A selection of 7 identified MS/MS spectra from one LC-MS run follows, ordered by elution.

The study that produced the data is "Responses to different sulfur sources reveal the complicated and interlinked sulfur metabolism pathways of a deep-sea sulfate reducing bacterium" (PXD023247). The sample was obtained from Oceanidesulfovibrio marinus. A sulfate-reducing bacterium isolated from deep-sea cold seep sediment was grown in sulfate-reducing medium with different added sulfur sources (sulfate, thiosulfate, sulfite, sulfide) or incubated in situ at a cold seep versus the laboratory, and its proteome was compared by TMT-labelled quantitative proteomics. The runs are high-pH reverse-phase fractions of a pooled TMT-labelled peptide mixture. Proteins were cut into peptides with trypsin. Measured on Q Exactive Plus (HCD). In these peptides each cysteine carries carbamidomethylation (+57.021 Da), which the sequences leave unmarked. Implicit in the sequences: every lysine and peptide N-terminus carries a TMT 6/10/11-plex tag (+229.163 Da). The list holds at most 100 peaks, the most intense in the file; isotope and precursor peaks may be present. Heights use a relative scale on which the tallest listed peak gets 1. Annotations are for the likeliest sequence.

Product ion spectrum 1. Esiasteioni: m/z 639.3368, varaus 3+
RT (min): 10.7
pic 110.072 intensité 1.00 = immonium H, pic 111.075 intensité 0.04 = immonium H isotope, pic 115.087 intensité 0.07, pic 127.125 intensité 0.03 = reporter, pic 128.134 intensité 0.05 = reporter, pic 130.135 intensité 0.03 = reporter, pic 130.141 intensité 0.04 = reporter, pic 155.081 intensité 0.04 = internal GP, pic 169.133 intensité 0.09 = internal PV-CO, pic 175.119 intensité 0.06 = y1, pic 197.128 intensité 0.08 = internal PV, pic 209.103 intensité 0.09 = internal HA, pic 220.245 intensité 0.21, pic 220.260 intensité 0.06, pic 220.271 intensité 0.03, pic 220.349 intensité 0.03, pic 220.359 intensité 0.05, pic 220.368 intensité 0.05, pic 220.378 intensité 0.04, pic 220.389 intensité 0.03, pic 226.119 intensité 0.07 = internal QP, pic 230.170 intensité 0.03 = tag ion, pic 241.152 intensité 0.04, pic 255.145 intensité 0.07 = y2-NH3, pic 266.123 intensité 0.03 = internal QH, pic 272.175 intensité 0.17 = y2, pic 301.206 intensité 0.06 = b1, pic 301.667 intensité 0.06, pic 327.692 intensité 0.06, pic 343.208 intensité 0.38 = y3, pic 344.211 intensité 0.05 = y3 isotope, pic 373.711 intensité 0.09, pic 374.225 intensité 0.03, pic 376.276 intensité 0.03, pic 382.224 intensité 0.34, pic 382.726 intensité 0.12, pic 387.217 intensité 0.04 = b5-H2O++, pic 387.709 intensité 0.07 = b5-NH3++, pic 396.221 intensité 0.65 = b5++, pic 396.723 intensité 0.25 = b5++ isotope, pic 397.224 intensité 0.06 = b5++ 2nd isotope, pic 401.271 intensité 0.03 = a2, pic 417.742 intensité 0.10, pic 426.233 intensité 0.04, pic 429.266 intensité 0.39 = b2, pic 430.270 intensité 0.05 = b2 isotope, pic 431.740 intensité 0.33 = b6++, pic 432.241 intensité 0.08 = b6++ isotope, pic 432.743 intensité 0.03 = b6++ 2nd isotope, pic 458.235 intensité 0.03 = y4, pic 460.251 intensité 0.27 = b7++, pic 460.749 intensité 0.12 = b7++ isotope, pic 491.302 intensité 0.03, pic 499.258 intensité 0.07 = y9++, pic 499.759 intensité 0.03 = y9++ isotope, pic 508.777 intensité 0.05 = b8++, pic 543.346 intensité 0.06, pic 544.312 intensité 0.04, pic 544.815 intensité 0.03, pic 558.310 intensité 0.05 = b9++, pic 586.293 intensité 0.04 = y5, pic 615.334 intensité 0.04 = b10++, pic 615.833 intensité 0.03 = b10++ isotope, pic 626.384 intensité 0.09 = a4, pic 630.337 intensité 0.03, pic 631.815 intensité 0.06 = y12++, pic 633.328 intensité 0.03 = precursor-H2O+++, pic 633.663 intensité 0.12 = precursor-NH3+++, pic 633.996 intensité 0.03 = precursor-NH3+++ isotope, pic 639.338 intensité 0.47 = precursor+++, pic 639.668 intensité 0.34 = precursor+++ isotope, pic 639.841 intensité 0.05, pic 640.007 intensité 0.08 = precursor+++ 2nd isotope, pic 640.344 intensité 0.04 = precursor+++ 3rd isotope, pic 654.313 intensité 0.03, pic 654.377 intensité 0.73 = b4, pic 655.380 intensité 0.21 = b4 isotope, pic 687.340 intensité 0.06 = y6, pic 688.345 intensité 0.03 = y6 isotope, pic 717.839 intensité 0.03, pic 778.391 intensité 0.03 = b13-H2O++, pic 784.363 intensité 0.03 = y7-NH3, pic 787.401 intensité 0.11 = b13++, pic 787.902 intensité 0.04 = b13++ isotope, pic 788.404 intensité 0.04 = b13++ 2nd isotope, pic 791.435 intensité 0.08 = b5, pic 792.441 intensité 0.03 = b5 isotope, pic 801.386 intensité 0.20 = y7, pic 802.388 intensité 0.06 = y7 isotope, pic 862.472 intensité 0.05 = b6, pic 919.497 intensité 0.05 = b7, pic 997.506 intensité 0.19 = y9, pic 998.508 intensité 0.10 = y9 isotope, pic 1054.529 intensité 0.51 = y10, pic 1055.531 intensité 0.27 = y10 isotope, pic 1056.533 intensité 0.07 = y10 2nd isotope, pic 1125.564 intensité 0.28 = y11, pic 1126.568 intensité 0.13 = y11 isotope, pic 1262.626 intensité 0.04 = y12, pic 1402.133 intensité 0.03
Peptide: AQPQHAGPVNTQDAPR (almost certain)
Cleavages seen: 14 of 15

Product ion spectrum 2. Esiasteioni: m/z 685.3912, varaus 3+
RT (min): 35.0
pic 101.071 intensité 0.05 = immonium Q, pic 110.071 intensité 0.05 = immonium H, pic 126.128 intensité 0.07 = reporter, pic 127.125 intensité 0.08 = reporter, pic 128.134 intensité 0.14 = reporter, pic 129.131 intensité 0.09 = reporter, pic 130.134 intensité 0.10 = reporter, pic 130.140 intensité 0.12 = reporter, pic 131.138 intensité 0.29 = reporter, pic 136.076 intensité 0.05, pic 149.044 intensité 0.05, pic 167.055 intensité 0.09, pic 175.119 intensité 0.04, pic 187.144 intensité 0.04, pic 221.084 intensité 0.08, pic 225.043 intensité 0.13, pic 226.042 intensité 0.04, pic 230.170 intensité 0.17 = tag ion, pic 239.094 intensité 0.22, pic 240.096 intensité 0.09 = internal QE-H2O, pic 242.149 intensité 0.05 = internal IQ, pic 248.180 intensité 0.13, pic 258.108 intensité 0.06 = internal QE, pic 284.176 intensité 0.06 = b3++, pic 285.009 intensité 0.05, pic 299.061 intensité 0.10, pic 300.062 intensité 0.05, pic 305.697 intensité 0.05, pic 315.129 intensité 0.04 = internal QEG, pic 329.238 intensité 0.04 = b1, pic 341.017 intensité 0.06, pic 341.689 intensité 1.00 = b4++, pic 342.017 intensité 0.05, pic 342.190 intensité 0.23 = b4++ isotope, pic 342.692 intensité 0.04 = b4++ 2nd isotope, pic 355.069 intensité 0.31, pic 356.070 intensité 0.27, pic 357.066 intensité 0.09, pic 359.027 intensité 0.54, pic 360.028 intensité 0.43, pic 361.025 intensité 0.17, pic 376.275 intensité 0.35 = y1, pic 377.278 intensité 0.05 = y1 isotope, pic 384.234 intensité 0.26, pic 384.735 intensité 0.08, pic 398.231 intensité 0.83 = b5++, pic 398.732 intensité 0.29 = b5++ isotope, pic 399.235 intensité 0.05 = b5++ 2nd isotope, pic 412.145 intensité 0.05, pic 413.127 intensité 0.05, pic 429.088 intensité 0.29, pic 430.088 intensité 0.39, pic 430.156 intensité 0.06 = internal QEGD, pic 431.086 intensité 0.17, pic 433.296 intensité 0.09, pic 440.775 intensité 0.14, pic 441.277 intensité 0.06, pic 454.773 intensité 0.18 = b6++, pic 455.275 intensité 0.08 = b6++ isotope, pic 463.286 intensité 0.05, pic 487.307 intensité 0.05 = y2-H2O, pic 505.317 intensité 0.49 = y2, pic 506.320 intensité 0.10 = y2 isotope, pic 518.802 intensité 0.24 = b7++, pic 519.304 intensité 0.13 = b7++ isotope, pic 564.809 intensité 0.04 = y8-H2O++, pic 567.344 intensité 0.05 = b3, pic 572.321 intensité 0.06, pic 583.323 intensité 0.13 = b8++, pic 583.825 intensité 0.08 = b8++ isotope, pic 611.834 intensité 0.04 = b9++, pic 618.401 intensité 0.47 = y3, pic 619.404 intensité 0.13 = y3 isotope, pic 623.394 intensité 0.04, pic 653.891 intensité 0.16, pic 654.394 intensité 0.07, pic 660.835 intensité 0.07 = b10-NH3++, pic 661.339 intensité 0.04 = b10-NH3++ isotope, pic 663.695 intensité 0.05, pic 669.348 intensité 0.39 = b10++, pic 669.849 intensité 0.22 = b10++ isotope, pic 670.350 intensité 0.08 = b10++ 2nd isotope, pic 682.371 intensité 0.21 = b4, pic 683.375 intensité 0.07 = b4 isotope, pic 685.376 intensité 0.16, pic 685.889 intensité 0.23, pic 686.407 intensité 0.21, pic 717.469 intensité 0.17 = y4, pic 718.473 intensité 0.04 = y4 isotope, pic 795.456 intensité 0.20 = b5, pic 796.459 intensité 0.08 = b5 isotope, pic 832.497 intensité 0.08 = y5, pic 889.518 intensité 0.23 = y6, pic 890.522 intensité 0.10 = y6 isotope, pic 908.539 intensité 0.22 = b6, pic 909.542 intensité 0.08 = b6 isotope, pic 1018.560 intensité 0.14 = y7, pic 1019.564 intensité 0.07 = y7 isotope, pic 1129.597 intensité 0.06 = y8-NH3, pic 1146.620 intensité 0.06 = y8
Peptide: VTHDLIQEGDVIEK (almost certain)
Cleavages seen: 12 of 13

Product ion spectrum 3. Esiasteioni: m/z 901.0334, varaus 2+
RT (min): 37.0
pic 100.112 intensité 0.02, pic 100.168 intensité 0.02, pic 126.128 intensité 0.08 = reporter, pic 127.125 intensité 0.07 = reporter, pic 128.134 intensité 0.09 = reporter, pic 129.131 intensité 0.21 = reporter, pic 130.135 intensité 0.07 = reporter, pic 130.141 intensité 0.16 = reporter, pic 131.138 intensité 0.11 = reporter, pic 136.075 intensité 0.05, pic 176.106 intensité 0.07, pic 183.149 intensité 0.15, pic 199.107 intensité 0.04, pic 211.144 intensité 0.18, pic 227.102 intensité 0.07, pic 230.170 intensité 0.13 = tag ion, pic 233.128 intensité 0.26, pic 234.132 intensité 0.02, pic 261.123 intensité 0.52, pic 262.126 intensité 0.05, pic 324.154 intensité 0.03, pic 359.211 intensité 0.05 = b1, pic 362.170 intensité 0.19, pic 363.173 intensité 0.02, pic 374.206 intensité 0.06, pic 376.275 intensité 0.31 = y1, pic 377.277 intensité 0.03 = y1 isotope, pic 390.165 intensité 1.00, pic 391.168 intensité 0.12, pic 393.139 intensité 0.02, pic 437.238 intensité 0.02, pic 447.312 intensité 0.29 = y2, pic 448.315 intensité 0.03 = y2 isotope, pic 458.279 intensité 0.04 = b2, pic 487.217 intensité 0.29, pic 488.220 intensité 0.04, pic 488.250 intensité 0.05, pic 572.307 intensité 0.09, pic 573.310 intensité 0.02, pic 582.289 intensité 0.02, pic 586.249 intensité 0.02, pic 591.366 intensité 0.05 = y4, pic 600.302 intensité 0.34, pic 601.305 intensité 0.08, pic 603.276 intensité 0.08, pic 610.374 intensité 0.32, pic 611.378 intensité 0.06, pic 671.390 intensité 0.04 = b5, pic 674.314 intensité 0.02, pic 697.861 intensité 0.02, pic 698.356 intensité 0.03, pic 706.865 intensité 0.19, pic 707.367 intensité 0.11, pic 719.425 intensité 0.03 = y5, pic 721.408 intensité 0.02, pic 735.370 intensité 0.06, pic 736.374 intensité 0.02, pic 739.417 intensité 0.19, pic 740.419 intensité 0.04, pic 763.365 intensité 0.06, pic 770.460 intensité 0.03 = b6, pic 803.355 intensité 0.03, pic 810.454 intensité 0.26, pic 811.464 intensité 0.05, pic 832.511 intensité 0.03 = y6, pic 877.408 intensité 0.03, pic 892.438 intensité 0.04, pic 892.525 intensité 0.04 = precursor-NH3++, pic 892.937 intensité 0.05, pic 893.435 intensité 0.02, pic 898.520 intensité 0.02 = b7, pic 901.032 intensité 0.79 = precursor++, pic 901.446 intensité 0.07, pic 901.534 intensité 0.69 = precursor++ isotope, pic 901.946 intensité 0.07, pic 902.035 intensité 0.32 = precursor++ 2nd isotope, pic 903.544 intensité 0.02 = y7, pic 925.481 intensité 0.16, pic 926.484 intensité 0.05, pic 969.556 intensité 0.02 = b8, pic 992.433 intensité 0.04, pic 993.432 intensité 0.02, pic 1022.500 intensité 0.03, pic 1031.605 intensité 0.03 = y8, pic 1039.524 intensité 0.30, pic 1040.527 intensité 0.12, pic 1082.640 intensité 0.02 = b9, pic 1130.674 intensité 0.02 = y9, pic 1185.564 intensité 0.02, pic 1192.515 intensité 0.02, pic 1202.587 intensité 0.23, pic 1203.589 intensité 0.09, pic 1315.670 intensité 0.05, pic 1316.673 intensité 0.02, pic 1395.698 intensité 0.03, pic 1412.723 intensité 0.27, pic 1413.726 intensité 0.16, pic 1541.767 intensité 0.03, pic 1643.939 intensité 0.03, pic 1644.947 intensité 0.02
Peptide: EVGGVVQAIQGSAK (highly likely)
Cleavages seen: 10 of 13

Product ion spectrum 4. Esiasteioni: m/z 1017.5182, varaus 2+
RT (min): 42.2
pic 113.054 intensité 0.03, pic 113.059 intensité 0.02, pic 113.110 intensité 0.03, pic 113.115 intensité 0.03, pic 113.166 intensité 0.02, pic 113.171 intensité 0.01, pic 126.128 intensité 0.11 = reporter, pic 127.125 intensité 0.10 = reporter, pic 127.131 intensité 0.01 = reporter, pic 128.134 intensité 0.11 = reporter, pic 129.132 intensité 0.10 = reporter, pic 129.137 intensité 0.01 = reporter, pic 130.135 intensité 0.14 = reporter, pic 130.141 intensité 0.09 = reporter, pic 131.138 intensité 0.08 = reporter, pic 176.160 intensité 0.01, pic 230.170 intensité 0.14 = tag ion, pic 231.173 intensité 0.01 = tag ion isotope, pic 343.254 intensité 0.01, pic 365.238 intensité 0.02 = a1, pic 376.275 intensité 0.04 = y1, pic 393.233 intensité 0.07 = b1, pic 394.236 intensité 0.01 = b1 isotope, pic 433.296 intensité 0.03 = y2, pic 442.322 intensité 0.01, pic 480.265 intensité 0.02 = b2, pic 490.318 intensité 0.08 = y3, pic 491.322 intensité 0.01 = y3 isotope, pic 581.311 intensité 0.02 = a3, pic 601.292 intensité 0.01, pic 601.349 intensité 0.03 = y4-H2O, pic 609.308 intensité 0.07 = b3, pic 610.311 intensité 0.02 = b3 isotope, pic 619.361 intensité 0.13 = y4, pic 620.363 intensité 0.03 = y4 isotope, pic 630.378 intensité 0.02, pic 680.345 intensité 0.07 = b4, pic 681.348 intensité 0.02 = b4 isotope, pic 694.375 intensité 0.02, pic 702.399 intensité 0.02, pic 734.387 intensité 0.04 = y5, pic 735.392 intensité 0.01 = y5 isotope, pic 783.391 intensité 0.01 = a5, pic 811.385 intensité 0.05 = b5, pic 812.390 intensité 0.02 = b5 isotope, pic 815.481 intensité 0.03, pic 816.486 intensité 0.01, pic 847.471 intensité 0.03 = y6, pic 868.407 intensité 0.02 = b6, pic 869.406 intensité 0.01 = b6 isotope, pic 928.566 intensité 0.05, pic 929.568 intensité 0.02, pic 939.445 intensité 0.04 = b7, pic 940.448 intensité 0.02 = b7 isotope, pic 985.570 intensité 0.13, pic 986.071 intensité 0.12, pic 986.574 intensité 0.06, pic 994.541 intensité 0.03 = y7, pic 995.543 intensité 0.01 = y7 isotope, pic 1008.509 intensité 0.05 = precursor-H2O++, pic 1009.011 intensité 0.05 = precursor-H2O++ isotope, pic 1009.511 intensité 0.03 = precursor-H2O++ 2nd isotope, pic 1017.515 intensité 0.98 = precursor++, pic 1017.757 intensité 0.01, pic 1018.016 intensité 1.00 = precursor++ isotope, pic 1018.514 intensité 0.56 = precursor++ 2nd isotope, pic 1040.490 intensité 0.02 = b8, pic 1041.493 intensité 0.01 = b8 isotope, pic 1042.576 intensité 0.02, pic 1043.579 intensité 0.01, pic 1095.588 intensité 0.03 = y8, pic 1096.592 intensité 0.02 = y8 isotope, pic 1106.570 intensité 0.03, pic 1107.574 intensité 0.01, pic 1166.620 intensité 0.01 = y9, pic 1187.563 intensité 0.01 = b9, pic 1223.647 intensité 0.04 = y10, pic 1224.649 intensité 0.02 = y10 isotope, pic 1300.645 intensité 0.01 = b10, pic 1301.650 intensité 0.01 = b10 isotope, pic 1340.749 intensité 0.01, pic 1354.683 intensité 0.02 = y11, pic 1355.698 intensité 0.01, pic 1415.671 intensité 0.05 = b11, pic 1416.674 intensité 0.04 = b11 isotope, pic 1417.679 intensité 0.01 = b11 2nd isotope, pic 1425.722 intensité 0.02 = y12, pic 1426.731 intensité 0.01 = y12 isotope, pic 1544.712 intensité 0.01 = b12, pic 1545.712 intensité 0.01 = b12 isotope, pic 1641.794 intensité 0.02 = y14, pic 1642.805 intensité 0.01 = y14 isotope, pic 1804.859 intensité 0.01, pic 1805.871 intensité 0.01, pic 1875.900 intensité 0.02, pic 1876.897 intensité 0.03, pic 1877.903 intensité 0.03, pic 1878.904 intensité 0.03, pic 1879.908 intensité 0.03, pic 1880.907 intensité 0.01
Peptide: YSEAMGATFLDEGGK (almost certain)
Cleavages seen: 14 of 14; Organism: Oceanidesulfovibrio marinus

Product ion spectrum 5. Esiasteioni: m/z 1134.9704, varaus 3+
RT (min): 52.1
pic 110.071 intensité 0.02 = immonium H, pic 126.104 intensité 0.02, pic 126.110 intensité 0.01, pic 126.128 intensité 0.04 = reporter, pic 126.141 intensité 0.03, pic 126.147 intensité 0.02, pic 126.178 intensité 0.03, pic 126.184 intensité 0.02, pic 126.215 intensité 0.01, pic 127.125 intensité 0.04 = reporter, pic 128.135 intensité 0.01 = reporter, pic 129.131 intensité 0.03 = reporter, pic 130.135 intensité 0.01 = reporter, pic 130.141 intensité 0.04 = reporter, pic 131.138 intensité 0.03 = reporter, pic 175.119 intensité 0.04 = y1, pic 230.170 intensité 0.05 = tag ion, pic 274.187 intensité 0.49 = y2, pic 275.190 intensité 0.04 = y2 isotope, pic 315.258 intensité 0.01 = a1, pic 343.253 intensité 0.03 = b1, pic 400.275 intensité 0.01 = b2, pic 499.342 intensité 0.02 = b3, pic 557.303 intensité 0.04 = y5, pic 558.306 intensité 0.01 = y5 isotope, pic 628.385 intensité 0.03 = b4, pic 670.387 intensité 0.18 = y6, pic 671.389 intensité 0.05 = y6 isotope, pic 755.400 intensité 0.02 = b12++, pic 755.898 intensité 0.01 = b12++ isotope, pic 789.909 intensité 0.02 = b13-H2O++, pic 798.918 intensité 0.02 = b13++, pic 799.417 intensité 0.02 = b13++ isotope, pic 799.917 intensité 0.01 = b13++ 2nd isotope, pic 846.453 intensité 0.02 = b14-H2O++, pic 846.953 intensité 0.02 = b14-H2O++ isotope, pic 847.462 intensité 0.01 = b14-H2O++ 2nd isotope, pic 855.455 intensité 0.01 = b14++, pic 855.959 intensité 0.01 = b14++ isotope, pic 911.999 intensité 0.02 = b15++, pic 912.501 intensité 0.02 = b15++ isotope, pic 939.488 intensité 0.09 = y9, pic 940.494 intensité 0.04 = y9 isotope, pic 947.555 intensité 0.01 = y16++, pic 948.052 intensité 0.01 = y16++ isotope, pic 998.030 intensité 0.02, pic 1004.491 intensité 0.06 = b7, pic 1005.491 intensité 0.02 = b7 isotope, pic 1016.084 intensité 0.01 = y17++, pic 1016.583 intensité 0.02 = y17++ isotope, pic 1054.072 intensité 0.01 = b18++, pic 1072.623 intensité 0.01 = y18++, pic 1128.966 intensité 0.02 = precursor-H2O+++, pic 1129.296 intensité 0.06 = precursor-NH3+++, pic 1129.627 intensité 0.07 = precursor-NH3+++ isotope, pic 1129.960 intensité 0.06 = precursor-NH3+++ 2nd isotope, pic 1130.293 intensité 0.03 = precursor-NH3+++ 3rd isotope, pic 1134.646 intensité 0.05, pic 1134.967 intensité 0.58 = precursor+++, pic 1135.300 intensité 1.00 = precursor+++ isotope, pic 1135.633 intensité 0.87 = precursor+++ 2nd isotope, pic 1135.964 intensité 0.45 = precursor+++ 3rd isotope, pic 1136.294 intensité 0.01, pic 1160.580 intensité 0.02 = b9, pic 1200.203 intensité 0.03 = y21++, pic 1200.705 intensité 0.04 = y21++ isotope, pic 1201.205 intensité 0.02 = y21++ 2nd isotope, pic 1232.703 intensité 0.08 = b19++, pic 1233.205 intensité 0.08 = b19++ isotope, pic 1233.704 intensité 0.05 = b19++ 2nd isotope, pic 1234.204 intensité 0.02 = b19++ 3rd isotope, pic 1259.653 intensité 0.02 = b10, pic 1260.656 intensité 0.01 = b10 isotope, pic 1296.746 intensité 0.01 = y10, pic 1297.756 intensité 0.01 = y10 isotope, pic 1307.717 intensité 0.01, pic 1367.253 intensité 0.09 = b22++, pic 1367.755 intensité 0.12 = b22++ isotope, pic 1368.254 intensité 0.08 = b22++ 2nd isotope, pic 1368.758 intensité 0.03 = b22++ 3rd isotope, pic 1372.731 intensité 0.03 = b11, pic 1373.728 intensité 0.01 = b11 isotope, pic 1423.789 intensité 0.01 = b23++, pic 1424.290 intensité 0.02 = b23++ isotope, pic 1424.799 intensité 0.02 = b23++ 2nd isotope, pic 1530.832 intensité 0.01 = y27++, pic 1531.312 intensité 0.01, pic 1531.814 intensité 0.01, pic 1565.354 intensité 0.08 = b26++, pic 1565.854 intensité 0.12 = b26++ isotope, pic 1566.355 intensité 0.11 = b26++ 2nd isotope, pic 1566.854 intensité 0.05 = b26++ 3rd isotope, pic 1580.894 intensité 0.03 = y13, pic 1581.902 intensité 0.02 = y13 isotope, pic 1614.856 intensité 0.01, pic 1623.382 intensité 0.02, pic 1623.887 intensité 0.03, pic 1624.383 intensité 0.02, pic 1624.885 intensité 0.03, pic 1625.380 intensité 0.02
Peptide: LGVETCDGVVIHSLIGNLKPGDIPADVR (almost certain)
Cleavages seen: 18 of 27; Organism: Oceanidesulfovibrio marinus

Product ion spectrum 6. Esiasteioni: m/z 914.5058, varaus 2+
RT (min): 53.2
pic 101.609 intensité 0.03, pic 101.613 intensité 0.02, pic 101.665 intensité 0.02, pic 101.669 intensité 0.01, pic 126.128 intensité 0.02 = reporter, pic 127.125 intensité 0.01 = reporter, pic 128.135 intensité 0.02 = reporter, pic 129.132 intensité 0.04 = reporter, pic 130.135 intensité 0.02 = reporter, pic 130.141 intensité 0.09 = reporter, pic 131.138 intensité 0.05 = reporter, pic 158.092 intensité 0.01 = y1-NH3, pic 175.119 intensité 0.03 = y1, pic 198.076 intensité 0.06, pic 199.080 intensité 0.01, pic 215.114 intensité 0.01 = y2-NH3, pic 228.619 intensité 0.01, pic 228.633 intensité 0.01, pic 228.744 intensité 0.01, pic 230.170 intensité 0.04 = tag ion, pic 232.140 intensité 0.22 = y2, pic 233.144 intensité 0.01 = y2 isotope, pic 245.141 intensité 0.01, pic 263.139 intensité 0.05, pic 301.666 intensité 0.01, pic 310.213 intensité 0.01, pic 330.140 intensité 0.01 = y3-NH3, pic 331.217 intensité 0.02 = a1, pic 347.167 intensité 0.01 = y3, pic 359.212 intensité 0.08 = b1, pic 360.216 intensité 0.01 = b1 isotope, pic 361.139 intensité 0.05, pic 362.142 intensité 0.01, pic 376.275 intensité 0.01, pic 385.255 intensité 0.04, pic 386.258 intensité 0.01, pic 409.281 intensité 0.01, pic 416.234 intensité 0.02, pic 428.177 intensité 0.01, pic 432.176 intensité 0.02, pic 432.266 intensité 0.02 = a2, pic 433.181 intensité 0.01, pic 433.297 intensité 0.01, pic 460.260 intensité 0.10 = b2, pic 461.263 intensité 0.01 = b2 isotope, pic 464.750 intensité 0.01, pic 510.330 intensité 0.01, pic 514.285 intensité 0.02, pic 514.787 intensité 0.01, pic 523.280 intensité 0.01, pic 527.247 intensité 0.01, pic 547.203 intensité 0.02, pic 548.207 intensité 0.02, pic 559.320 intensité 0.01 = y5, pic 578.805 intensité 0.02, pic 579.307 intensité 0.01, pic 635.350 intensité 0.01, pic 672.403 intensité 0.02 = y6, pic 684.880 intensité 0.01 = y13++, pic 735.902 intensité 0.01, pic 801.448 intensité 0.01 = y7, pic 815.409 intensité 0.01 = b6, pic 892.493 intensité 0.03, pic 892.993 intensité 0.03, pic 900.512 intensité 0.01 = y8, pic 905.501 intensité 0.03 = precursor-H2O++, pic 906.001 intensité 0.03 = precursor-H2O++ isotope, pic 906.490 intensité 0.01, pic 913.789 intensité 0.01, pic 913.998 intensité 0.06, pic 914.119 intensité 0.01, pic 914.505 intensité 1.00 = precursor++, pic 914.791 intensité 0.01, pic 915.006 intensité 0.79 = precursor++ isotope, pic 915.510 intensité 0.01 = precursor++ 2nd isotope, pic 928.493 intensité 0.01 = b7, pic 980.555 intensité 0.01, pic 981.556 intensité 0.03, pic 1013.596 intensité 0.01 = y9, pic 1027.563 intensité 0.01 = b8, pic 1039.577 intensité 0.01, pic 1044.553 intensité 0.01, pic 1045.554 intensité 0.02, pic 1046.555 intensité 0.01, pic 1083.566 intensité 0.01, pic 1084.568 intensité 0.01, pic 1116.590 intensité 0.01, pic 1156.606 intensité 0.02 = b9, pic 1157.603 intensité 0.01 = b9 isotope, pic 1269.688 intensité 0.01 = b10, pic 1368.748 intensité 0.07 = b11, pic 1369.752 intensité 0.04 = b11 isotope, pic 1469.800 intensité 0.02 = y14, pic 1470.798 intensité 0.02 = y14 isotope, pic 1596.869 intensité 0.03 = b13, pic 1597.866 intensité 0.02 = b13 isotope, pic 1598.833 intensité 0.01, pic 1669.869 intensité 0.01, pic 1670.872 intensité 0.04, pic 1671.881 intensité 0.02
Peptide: ETPGSNIVELVIDGR (almost certain)
Cleavages seen: 11 of 14

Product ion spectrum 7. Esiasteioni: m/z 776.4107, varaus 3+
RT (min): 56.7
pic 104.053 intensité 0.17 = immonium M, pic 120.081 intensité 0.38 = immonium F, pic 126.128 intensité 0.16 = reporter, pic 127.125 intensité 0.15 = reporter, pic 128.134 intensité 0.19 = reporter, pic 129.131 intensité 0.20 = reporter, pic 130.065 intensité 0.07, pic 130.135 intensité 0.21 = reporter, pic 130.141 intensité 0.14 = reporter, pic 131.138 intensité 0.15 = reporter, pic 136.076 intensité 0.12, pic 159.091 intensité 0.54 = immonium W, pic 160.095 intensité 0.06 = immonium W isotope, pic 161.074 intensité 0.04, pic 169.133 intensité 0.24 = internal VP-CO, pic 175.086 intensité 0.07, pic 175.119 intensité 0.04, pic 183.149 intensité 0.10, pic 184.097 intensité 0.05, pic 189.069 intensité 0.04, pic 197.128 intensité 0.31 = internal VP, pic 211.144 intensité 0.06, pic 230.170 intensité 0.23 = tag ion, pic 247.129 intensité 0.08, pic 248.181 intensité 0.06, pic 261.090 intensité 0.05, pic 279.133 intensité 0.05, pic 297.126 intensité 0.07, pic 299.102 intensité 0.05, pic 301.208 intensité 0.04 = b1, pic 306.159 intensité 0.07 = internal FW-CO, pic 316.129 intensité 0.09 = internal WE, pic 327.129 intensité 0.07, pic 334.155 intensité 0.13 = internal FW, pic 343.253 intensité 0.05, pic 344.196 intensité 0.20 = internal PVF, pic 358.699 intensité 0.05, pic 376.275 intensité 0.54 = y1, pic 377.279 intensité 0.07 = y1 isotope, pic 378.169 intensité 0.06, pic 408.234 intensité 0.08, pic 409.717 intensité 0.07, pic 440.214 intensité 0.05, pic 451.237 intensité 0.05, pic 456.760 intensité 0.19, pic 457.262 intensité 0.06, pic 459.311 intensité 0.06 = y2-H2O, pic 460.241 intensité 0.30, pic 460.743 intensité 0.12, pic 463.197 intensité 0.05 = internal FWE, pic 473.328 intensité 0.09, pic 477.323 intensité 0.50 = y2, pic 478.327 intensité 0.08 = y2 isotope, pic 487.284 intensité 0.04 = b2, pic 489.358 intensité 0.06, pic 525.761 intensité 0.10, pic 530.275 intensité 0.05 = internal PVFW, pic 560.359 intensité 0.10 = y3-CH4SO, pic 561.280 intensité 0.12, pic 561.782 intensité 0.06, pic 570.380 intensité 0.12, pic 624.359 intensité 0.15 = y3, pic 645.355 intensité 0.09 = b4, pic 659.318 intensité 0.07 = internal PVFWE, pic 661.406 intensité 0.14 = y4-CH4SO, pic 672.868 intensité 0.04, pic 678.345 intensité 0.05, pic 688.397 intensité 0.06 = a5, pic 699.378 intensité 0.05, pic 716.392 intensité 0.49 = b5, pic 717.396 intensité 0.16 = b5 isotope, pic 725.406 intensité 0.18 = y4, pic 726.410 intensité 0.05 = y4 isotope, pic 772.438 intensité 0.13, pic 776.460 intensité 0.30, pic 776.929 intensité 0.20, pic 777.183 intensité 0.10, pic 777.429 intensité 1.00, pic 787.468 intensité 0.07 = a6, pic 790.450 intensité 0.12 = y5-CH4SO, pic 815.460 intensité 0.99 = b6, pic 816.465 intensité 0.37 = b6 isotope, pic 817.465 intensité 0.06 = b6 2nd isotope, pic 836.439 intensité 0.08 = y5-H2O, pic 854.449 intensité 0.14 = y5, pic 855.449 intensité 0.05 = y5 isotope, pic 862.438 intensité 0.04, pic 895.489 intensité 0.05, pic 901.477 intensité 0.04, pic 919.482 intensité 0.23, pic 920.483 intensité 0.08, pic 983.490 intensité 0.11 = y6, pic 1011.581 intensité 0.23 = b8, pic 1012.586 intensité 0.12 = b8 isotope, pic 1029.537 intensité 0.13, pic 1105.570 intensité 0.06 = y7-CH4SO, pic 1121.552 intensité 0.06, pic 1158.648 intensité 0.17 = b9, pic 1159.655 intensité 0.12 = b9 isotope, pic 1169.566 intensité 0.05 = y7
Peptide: AWTGAVPVFWEETM[+15.9949]TK (almost certain)
Cleavages seen: 13 of 15; Organism: Oceanidesulfovibrio marinus